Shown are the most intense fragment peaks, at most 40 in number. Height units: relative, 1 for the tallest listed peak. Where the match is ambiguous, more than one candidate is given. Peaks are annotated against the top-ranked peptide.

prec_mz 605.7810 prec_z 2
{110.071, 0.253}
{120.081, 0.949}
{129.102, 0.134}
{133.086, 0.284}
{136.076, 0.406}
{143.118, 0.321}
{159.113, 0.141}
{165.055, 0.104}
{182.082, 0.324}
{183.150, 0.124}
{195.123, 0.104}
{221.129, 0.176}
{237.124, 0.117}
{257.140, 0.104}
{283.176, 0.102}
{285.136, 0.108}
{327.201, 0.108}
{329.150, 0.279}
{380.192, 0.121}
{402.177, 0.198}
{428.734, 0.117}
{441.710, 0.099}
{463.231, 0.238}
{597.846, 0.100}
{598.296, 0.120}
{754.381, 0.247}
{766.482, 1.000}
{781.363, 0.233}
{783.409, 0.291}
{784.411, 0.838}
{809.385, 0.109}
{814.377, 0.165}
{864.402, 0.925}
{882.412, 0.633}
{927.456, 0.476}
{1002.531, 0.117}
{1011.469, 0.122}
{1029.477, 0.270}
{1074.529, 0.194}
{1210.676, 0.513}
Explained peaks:
y1 +Y: 182.082
y2 +F: 329.150
y7: 809.385
b3 +TYH: 402.177
b7: 781.363
b8 +T: 882.412
b8++: 441.710
b9 +F: 1029.477
b8-H2O: 864.402
b9-H2O: 1011.469
a2: 237.124
int. PPGQ: 380.192
imm(H): 110.071
imm(F): 120.081
imm(Y): 136.076
Match: TYHPPGQTFY
Conf.: 0.90
PTMs: none
Calculated mass: 1209.5455 Da
Error: +1.6 ppm
Intensity explained: 45%
Protein match: IgGFc-binding protein (FCGBP, Q9Y6R7)
Location: 1196-1205
Residues the ladder does not order: T1-H3, P4-Q7
Likely also present: HFISEPYRY, 2+, precursor 606.30. Ions: b2 285.136, y4 598.296, y6 814.377, y7 927.456, y8 1074.529

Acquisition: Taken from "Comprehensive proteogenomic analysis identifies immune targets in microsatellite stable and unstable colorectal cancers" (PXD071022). The sample was taken from Homo sapiens. These peptides were analyzed without prior protease digestion. Acquisition instrument: Orbitrap Ascend.